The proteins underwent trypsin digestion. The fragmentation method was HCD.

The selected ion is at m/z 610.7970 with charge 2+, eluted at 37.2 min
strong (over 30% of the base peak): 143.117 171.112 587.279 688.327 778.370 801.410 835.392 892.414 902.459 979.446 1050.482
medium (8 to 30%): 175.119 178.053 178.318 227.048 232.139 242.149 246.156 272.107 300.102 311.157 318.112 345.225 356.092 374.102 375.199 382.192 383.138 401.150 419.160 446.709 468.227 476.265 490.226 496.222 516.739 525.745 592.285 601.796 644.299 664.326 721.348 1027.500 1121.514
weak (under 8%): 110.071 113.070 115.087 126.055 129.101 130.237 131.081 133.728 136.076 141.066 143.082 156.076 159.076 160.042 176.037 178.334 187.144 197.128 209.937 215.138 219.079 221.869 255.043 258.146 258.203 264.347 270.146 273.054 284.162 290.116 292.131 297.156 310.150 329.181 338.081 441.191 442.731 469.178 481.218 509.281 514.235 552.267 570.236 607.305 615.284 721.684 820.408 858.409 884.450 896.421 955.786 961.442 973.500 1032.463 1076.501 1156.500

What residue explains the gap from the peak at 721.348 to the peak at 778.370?
Spacing 57.022 -> glycine (G), residue mass 57.021.

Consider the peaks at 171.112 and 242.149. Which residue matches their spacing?
Gap: 71.037 | Match: alanine (A) | Residue mass: 71.037

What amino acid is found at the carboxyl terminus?
Arginine, symbol R.

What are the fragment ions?
115.087 (internal AA-CO), 131.081 (internal AS-CO), 141.066 (internal AS-H2O), 143.082 (internal AA), 143.117 (a2), 159.076 (internal AS), 171.112 (b2), 175.119 (y1), 232.139 (y2), 242.149 (b3), 329.181 (b4), 345.225 (y3), 446.709 (y10²⁺), 476.265 (y4), 481.218 (y11-H2O²⁺), 490.226 (y11²⁺), 516.739 (y12-H2O²⁺), 525.745 (y12²⁺), 601.796 (precursor-H2O²⁺), 607.305 (y5), 664.326 (y6), 721.348 (y7), 778.370 (y8), 835.392 (y9), 892.414 (y10), 961.442 (y11-H2O), 979.446 (y11), 1032.463 (y12-H2O), 1050.482 (y12), 1121.514 (y13)

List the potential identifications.
VAASGGGGGMMLGR [0.99]

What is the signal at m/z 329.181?
The peak at m/z 329.181 is assigned to b4, which represents the first 4 residues (VAAS), charge 1+.

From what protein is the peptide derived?
RHTO0S06e10858g1_1 (RHTO0S_06e10858g, A0A061B3E8, Rhodotorula toruloides), residues 370 to 383; number of other genes with the same peptide: 1.

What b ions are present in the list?
b2, b3 and b4.

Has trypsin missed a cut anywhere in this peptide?
No site was missed.